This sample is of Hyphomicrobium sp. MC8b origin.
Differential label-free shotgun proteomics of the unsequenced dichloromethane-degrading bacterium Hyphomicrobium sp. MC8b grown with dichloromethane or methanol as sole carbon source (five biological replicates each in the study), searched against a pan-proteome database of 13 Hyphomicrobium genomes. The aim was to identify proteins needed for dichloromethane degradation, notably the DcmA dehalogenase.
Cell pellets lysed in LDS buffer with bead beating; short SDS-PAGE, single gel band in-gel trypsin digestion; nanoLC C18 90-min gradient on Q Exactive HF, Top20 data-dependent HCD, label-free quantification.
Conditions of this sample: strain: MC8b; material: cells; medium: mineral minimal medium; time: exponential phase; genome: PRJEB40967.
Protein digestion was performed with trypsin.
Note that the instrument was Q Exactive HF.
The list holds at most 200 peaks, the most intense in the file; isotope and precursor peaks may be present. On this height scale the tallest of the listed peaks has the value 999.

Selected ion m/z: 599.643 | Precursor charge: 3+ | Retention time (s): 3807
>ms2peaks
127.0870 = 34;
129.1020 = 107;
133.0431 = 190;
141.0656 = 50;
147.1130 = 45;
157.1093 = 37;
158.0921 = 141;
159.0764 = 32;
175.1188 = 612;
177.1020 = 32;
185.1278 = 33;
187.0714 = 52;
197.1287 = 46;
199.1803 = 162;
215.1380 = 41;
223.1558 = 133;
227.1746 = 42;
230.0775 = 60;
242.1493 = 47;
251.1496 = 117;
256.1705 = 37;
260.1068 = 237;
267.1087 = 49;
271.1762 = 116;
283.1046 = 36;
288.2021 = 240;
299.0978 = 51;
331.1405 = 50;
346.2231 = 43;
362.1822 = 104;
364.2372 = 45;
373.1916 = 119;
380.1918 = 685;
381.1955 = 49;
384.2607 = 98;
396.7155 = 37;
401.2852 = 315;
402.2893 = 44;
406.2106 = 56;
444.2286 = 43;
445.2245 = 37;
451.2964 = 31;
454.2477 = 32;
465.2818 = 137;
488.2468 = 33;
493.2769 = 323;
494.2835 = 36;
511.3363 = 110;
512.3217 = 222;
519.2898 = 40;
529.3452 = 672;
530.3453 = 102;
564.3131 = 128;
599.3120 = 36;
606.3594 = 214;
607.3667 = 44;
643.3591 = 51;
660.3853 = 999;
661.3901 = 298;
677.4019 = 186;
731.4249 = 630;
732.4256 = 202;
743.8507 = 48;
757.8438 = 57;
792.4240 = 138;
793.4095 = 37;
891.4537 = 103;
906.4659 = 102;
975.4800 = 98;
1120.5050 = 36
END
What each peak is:
immonium C(cam)	133.0431
y1-18	157.1093
y1-17	158.0921
int(AD-28)	159.0764
y1	175.1188
int(LA)	185.1278
int(AD)	187.0714
int(IL-28)	199.1803
a2	215.1380
int(HI-28)	223.1558
int(IL)	227.1746
int(DN)	230.0775
int(QL)	242.1493
int(HI)	251.1496
int(MQ)	260.1068
int(EH)	267.1087
y2-17	271.1762
y2	288.2021
int(AMQ)	331.1405
b3-18	362.1822
int(MQL)	373.1916
b3	380.1918
b3 isotope	381.1955
y3-17	384.2607
b7^2+	396.7155
y3	401.2852
y3 isotope	402.2893
int(AMQL)	444.2286
b8-17^2+	445.2245
a4	465.2818
b4	493.2769
b4 isotope	494.2835
y4-18	511.3363
y4-17	512.3217
y4	529.3452
y4 isotope	530.3453
b5	606.3594
b5 isotope	607.3667
y5-17	643.3591
y5	660.3853
y5 isotope	661.3901
b6	677.4019
y6	731.4249
y6 isotope	732.4256
b7	792.4240
y7	891.4537
b8	906.4659
Possible peptides:
- LEHILADNC[Carbamidomethyl]AMQLIR (near certain)
Calculated monoisotopic mass: 1795.9073 Da